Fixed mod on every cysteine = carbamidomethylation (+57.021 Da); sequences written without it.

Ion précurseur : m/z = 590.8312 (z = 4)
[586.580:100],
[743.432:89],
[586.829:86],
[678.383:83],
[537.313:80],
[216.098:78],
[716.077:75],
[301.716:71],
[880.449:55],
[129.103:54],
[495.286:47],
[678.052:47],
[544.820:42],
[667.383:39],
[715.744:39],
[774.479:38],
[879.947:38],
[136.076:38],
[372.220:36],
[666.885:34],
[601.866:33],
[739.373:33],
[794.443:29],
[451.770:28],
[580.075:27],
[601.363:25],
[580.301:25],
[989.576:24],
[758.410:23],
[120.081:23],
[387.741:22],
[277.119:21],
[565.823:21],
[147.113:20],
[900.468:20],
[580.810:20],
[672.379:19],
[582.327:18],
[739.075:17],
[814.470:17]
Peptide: TNLGPKGTMKMLVSGAGDIKLTK, secure, 99%
Mods: none
Precursor mass error: -0.4 ppm
Intensity explained: 70%
Bonds covered: 12 of 22
Order not shown by the fragments: T1-N2, G4-M9, G17-D18, I19-T22
Peak assignments:
[586.580:100] (parent-NH3++++),
[743.432:89] (none),
[586.829:86] (parent-NH3++++ iso1),
[678.383:83] (y20+++ iso1),
[537.313:80] (none),
[216.098:78] (b2),
[716.077:75] (y21+++ iso1),
[301.716:71] (y5++),
[880.449:55] (b18++ iso1),
[129.103:54] (y1-H2O),
[495.286:47] (y10++),
[678.052:47] (y20+++),
[544.820:42] (y11++),
[667.383:39] (y13++ iso1),
[715.744:39] (y21+++),
[774.479:38] (y7),
[879.947:38] (b18++),
[136.076:38] (none),
[372.220:36] (none),
[666.885:34] (y13++),
[601.866:33] (y12++ iso1),
[739.373:33] (none),
[794.443:29] (none),
[451.770:28] (y9++),
[580.075:27] (none),
[601.363:25] (y12++),
[580.301:25] (b11++),
[989.576:24] (y10),
[758.410:23] (b15++),
[120.081:23] (none),
[387.741:22] (y7++),
[277.119:21] (none),
[565.823:21] (none),
[147.113:20] (y1),
[900.468:20] (b9),
[580.810:20] (none),
[672.379:19] (none),
[582.327:18] (none),
[739.075:17] (none),
[814.470:17] (none)

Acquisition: The sample is from Homo sapiens. The enzyme used for digestion was trypsin. Which fragmentation method? HCD.